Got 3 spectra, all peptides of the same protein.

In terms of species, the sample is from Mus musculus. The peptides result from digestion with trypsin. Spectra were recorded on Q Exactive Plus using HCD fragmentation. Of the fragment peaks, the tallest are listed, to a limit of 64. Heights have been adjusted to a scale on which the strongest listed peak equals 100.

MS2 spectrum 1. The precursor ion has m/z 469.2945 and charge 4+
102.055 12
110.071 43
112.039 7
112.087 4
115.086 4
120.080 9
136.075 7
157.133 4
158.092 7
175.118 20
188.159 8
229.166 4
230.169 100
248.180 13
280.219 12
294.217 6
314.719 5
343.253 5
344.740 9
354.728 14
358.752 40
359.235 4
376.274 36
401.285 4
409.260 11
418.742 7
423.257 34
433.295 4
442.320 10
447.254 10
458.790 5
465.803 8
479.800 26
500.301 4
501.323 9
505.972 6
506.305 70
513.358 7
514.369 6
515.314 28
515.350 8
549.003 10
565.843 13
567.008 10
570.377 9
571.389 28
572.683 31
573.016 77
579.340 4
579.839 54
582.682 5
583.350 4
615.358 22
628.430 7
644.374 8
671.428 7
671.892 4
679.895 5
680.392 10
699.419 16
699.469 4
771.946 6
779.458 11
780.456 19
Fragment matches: y1 +K[+229.1629] at 376.274, y4++ +ALR at 358.752, y6++ +AE at 458.790, y9++ +EEL at 644.374, b1++ +[+229.1629]-K[+229.1629] at 294.217, b3++ +EE at 423.257, b4++ +L at 479.800, b5++ +A at 515.314, b6++ +E at 579.839, b7++ +A at 615.358, b8++ +L at 671.892, b9+++ +R at 500.301, y2-NH3 at 515.350, y3-NH3 at 628.430, y3-NH3++ at 314.719, y4-NH3 at 699.469, immonium E at 102.055, immonium R-NH3 at 112.087, intact tag at 230.169
Best match: [+229.1629]-K[+229.1629]EELAEALRK[+229.1629]
Probability correct: 0.99
Not ruled out: none

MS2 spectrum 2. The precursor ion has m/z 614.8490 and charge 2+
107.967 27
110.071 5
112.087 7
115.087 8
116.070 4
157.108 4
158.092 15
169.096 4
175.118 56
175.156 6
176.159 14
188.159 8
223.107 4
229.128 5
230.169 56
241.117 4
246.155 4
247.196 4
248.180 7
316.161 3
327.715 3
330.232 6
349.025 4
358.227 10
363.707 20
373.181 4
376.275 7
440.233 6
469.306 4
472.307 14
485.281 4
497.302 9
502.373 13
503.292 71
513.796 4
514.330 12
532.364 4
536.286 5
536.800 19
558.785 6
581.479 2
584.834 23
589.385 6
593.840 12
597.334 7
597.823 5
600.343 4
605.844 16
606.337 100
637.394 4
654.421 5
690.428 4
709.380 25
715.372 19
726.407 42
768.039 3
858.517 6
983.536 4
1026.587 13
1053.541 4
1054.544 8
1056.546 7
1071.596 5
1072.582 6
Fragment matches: y1 +R at 175.118, y2 +A at 246.155, y5 +LGS at 503.292, y7 +PD at 715.372, b1 +[+229.1629]-Q at 358.227, b2 +R at 514.330, b4 +PD at 726.407, b4++ at 363.707, b7 +LGS at 983.536, y1-H2O at 157.108, y1-NH3 at 158.092, y2-NH3 at 229.128, y3-NH3 at 316.161, y4-NH3 at 373.181, y5-H2O at 485.281, b2-NH3 at 497.302, b4-NH3 at 709.380, a1 at 330.232, precursor-H2O++ at 605.844, precursor-NH3++ at 606.337, immonium R-NH3 at 112.087, intact tag at 230.169
Best match: [+229.1629]-QRPDLGSAR
Probability correct: 0.95
Not ruled out: none

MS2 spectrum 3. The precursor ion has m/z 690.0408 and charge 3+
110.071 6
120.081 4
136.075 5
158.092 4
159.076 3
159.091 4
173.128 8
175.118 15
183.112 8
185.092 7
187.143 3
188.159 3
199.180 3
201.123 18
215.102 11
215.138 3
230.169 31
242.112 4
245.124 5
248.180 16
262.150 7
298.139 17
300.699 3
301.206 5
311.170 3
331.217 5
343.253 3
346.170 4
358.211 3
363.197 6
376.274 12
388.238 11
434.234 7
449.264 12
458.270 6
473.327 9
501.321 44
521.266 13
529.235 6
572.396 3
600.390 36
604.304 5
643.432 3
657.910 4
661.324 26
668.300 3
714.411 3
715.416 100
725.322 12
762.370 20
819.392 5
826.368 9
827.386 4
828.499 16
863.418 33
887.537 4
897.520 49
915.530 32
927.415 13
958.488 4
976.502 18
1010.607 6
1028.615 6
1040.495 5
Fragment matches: y1 +R at 175.118, y2 +S at 262.150, y3 +T at 363.197, y4 +A at 434.234, y5 +S at 521.266, y6 +M[+15.9949] at 668.300, y7 +G at 725.322, y8 +T at 826.368, y9 +T at 927.415, y10 +L at 1040.495, b1 +[+229.1629]-T at 331.217, b2 +G at 388.238, b3 +I at 501.321, b4 +V at 600.390, b5 +D at 715.416, b6 +I at 828.499, b7 +S at 915.530, b8 +I at 1028.615, y1-NH3 at 158.092, y2-NH3 at 245.124, y3-NH3 at 346.170, y6-CH4SO at 604.304, y7-CH4SO at 661.324, y8-CH4SO at 762.370, y9-CH4SO at 863.418, y10-CH4SO at 976.502, b7-H2O at 897.520, b8-H2O at 1010.607, a3 at 473.327, a4 at 572.396, a7 at 887.537, int(TG) at 159.076, int(IS-CO) at 173.128, int(IS-H2O) at 183.112, int(LT-CO) at 187.143, int(IS) at 201.123, int(VD) at 215.102, int(LT) at 215.138, intact tag at 230.169
Best match: [+229.1629]-TGIVDISILTTGM[+15.9949]SATSR
Probability correct: 0.99
Not ruled out: none

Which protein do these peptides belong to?
DNA replication licensing factor MCM4 (Mcm4, P49717).

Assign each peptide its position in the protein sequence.
QRPDLGSAR (113-121), TGIVDISILTTGMSATSR (777-794), KEELAEALRK (797-806).

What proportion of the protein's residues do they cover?
The sequence coverage is 37 of 862 residues, equal to 4%.